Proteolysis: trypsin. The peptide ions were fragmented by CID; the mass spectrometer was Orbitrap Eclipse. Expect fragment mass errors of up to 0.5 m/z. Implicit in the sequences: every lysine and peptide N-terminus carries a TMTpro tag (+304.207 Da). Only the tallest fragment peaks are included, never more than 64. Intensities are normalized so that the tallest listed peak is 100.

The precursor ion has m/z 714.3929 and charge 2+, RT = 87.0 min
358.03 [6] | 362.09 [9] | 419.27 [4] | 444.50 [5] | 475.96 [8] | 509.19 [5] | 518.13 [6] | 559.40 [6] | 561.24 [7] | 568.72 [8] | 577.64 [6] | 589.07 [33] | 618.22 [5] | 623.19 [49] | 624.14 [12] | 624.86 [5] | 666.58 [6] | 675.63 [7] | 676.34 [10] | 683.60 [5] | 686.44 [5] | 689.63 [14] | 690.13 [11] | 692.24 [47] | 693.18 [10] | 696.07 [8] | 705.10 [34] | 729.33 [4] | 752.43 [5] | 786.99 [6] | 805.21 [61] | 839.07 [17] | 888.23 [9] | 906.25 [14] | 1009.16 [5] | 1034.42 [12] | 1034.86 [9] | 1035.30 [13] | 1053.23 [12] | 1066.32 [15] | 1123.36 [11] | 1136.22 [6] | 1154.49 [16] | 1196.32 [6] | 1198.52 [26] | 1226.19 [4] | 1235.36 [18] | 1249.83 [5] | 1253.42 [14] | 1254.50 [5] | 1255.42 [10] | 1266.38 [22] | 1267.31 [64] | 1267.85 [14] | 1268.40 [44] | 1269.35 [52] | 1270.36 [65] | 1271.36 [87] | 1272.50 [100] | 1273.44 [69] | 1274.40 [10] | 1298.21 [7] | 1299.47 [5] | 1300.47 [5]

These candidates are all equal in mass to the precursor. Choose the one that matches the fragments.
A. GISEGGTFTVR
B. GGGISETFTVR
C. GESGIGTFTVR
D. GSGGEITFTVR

Best fit: B
Series b and y, matched ions: 8 for A, 15 for B, 8 for C and 9 for D.

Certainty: very strong
Peak assignments: 623.19 y5, 839.07 y7, 1066.32 y10, 362.09 b1, 475.96 b3, 589.07 b4, 805.21 b6, 906.25 b7, 1053.23 b8, 1154.49 b9, 1253.42 b10, 358.03 y3-NH3, 888.23 b7-H2O, 1035.30 b8-H2O, 1235.36 b10-H2O, 561.24 a4, 705.10 precursor-H2O²⁺, 624.14 y5 M+1, 1254.50 b10 M+1